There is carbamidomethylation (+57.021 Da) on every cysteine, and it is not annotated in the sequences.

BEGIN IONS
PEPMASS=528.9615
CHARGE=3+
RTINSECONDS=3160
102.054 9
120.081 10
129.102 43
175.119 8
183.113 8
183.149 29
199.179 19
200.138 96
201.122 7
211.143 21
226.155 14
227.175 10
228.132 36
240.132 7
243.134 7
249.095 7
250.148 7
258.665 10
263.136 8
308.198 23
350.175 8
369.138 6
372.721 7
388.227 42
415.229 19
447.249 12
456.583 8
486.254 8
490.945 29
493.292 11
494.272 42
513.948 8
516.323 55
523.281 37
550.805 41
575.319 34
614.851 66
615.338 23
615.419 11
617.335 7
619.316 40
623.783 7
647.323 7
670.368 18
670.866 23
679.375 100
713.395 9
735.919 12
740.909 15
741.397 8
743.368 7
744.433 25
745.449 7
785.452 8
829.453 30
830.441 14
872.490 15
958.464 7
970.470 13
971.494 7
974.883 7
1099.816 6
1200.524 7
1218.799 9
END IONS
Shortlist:
- NLEKDLQEVKAAAR (high)
Formula: C67H117N21O23 | Monoisotopic mass: 1583.8631 Da | Precursor error: -0.3 ppm | Matched intensity: 56% | Protein match: Talin-1 (TLN1, Q9Y490) | Location: 1059-1072 | Observed mass: 1583.863 Da | Stretches of unproven order: none
Identified fragments: 102.054 immonium E, 175.119 y1, 200.138 a2, 228.132 b2, 243.134 int LE, 250.148 y5-NH3^2, 258.665 y5^2, 308.198 y6^2, 372.721 y7^2, 388.227 y4, 486.254 int LEKD, 490.945 y13^3, 493.292 y9^2, 516.323 y5, 523.281 precursor-NH3^3, 550.805 y10^2, 614.851 y11^2, 670.368 b12^2, 670.866 y12-NH3^2, 679.375 y12^2, 735.919 y13^2, 744.433 y7, 872.490 y8, 970.470 b8

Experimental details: Taxon: Homo sapiens. MS/MS fragmentation: HCD.